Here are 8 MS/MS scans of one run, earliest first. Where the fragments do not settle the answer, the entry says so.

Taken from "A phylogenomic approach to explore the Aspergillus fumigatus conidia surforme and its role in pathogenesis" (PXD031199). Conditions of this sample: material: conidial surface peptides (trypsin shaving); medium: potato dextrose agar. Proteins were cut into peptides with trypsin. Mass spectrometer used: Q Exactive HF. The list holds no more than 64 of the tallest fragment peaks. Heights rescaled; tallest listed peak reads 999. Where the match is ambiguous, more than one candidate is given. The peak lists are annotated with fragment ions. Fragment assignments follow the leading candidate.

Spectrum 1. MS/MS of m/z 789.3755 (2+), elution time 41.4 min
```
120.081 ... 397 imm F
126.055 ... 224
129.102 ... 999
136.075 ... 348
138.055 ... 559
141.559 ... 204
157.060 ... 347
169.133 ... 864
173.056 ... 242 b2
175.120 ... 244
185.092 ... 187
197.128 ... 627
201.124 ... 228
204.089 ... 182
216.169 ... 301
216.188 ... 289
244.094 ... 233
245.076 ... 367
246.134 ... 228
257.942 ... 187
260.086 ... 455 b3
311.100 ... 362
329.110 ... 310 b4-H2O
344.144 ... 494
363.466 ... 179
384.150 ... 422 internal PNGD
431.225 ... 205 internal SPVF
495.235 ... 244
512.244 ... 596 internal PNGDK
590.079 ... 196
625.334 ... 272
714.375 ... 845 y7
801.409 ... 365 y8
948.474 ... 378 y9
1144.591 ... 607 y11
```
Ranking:
1. GDSSSPVFSPNGDKLA - 0.90

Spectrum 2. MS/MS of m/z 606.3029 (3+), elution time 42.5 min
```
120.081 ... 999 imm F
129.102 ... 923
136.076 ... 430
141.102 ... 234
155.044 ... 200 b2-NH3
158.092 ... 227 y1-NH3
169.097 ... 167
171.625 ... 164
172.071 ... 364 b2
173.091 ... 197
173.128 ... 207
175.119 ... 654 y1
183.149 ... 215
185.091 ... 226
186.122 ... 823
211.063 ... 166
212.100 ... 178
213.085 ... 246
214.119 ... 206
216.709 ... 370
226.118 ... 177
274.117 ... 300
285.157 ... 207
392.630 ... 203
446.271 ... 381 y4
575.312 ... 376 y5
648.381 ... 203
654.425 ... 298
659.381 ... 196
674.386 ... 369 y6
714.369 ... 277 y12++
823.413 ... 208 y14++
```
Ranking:
1. GNFANRPQEEVESIAR - 0.90

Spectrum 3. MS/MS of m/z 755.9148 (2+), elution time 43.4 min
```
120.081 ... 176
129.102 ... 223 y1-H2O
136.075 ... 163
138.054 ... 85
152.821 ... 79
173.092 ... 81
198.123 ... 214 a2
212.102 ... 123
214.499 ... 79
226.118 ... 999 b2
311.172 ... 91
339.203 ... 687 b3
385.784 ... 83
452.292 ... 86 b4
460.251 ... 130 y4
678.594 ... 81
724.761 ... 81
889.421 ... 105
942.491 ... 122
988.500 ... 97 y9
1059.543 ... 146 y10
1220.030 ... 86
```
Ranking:
1. PQLIAVTDNVNQAK - 0.90

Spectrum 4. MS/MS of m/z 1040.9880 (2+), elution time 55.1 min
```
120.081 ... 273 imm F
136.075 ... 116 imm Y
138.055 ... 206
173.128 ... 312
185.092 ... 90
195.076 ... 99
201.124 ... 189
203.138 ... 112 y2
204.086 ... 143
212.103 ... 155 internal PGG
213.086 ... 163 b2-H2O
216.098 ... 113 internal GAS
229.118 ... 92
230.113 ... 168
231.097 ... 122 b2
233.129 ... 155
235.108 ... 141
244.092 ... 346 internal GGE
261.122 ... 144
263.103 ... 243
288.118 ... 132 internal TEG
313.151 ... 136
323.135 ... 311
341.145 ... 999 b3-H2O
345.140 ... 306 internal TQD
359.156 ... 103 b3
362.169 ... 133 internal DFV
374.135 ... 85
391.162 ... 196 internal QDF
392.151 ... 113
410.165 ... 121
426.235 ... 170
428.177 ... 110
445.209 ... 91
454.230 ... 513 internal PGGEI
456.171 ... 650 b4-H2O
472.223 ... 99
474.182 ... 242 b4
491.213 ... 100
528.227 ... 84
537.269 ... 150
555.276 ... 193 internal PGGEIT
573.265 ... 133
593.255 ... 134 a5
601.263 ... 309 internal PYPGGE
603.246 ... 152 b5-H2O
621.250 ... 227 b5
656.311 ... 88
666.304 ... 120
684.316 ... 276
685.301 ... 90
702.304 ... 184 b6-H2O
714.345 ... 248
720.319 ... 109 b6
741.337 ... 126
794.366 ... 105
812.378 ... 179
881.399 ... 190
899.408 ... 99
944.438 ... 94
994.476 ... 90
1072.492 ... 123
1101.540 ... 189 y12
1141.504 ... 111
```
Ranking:
1. ETQDFVPYPGGEITEGASLA - 0.90

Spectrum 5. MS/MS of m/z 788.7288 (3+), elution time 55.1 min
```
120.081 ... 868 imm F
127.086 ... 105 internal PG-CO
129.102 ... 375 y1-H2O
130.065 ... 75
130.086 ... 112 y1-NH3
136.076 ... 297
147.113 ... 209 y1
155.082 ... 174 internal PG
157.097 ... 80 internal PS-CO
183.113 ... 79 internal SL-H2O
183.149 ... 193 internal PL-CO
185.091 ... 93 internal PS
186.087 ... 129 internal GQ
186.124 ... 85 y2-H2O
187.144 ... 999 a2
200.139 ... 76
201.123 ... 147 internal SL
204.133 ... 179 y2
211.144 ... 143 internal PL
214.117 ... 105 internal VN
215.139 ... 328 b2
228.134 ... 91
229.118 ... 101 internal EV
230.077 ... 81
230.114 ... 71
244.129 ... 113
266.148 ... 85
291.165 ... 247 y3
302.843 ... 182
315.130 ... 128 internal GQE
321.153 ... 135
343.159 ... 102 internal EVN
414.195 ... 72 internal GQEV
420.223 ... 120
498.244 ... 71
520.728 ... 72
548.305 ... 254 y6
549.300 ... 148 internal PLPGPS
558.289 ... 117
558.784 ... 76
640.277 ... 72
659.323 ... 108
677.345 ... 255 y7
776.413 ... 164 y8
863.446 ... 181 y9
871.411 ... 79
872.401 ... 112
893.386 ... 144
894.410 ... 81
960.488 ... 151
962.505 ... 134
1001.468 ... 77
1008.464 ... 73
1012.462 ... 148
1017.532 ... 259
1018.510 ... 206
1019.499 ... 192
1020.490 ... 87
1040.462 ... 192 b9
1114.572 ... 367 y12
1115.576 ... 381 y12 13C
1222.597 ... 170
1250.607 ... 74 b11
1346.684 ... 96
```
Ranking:
1. TIEGQEVNFPLPGPSVEGSLSGK and a sodium ion in place of a proton (+21.982 Da), position not fixed by the fragments - 0.90

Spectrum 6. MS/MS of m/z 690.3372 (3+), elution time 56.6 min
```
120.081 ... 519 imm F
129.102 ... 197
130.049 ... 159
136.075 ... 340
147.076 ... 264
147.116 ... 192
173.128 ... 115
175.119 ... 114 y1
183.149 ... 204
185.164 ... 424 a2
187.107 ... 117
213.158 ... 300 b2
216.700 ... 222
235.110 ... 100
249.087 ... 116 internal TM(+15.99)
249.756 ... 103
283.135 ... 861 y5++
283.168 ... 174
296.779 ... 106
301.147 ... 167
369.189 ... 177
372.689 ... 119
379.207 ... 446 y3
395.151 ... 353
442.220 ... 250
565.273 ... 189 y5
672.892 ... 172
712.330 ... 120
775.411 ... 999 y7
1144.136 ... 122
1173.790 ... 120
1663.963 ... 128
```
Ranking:
1. IVEDFQSGATM(+15.99)VPLADFGR - 0.80

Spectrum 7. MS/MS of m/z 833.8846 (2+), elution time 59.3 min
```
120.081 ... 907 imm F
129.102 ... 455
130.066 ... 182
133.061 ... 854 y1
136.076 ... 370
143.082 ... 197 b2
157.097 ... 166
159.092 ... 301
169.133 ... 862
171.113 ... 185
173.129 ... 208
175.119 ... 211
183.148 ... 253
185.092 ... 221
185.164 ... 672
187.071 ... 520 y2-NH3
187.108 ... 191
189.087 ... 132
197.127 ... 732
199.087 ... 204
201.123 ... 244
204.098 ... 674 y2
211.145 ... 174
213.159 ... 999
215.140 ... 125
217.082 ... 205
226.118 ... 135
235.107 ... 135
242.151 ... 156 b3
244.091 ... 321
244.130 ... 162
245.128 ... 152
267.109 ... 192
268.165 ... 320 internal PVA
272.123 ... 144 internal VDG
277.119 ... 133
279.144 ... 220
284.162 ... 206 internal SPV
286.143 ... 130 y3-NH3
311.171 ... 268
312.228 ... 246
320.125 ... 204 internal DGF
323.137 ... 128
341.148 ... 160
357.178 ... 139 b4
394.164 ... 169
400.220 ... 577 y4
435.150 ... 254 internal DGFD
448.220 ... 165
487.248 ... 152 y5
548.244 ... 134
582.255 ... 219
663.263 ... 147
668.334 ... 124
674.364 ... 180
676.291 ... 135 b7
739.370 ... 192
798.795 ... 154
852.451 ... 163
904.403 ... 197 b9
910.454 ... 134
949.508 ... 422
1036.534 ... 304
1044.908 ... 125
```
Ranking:
1. AAVDGFDLDFESPVAN - 0.99

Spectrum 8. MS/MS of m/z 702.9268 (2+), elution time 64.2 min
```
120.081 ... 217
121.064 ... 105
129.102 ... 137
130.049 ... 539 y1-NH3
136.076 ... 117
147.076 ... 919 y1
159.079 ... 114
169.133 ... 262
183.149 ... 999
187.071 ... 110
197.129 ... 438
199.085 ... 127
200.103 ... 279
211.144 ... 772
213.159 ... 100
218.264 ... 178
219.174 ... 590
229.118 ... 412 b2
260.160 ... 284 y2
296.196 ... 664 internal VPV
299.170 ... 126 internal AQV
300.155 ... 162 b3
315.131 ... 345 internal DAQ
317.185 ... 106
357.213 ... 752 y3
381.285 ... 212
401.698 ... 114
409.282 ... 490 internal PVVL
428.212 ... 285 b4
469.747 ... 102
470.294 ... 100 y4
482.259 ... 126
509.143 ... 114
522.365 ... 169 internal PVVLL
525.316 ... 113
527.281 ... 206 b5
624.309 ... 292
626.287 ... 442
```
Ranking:
1. LDAQVPVVLLPIQ - 0.99